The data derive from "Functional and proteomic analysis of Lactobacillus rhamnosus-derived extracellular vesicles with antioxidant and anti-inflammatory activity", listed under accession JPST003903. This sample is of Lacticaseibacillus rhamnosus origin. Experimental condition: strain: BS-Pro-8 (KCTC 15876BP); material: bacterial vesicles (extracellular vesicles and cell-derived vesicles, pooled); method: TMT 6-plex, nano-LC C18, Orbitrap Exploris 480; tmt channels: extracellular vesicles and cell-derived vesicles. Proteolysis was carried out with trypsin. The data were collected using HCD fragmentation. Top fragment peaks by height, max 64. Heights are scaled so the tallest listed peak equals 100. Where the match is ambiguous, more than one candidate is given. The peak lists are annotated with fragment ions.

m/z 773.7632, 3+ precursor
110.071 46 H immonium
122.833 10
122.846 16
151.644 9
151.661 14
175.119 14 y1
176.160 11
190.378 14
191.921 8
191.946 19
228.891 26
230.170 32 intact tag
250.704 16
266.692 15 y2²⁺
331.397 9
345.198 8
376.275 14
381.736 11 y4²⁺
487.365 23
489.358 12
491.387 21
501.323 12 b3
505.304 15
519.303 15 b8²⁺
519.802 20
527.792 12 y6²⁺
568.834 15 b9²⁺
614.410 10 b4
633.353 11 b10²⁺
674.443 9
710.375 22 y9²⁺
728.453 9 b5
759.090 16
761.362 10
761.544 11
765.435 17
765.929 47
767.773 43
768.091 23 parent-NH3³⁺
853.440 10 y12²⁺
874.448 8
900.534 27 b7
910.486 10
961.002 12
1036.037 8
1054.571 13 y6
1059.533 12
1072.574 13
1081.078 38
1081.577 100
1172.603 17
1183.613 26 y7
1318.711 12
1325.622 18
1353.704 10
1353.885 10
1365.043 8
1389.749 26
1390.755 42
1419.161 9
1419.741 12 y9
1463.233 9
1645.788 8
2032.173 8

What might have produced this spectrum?
(+229.16)-GITINTAHVEYETEK(+229.16)R
Conf.: firm
Looks chimeric with: (+229.16)-DNSTNINALK(+229.16)/2 at m/z 774.44, with y1 376.275, y2 489.358, y4 674.443, b5 761.362, b6 874.448, b8 1059.533, b9 1172.603